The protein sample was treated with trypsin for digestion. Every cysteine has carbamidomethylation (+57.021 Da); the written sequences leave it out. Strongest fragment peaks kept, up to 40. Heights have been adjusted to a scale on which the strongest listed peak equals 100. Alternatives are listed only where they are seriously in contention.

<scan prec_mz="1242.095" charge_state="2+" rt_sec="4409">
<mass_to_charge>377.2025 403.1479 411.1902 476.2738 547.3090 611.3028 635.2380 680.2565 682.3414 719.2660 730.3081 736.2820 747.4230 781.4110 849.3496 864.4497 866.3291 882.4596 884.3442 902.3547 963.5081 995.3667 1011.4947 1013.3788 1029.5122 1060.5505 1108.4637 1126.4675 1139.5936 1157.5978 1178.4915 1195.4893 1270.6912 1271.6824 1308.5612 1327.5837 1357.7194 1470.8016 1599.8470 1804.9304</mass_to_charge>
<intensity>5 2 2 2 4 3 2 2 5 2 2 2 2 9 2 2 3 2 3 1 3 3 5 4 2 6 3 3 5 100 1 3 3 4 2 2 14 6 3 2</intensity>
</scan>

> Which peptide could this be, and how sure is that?
GGYTGEDGFEISIPPSETVAVTEK
Est. probability: 0.99
Other contenders: none in contention

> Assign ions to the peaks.
y3 at 377.2025, y4 at 476.2738, y5 at 547.3090, y7 at 747.4230, y9 at 963.5081, y10 at 1060.5505, y11 at 1157.5978, y12 at 1270.6912, y13 at 1357.7194, y14 at 1470.8016, y15 at 1599.8470, b7 at 680.2565, b9 at 884.3442, b10 at 1013.3788, b11 at 1126.4675, y11-18 at 1139.5936, b8-18 at 719.2660, b9-18 at 866.3291, b10-18 at 995.3667, b11-18 at 1108.4637, b12-18 at 1195.4893, b13-18 at 1308.5612, int(TGED) at 403.1479, int(PPSE) at 411.1902, int(PPSETV) at 611.3028

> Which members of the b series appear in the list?
b7, b9, b10 and b11.

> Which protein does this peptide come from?
Aminomethyltransferase (SMACR_04291, A0A8S9A1M3), residues 274 to 297.